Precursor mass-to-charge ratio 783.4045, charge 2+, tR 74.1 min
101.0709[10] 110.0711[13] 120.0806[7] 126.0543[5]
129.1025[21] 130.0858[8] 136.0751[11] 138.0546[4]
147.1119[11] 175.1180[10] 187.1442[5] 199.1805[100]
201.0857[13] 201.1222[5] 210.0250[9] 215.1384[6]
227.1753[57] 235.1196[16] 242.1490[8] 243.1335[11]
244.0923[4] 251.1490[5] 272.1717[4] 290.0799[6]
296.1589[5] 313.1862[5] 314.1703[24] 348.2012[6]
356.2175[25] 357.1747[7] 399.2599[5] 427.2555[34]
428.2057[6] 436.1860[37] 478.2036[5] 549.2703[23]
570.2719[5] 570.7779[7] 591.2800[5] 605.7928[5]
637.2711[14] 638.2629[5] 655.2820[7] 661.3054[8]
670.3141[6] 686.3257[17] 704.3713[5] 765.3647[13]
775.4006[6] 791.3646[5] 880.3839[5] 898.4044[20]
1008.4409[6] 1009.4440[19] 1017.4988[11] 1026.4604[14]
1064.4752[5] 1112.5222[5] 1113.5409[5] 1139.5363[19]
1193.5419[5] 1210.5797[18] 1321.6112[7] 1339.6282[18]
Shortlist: {"LIEALQDPHIC[+57.0215]EK": "high, 99%"}
Mods: carbamidomethylation on C11 | Elemental formula: C68H112N18O22S | Error: +1.6 ppm | Explained intensity: 83% | Backbone bonds with an ion: 9 of 12 | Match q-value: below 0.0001 | Protein match: DUF3456 domain-containing protein (DPMN_024501, A0A9D4RAZ4)
What each peak is: immonium Q at 101.0709; immonium H at 110.0711; y(1)-H2O at 129.1025; y(1)-NH3 at 130.0858; y(1) at 147.1119; a(2) at 199.1805; int. EA at 201.0857; int. IE-CO at 215.1384; b(2) at 227.1753; int. PH at 235.1196; int. LQ at 242.1490; int. IE at 243.1335; int. QD at 244.0923; int. HI at 251.1490; int. C[+57.0215]E at 290.0799; int. IEA-H2O at 296.1589; int. ALQ at 313.1862; int. IEA at 314.1703; int. PHI at 348.2012; b(3) at 356.2175; int. LQD at 357.1747; a(4) at 399.2599; b(4) at 427.2555; y(3) at 436.1860; int. QDPH at 478.2036; y(4) at 549.2703; y(9)²⁺ at 570.2719; y(10)²⁺ at 605.7928; int. PHIC[+57.0215]E at 637.2711; y(11)-H2O²⁺ at 661.3054; y(11)²⁺ at 670.3141; y(5) at 686.3257; y(6)-H2O at 765.3647; y(7)-H2O at 880.3839; y(7) at 898.4044; y(8)-H2O at 1008.4409; y(8)-NH3 at 1009.4440; y(8) at 1026.4604; y(9) at 1139.5363; y(10)-NH3 at 1193.5419; y(10) at 1210.5797; y(11)-H2O at 1321.6112; y(11) at 1339.6282

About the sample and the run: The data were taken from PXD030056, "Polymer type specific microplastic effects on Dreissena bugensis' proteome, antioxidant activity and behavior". Species of origin: Dreissena rostriformis bugensis. Sample details: material: digestive gland. The protein sample was treated with trypsin for digestion. Analysis was carried out on Q Exactive HF-X.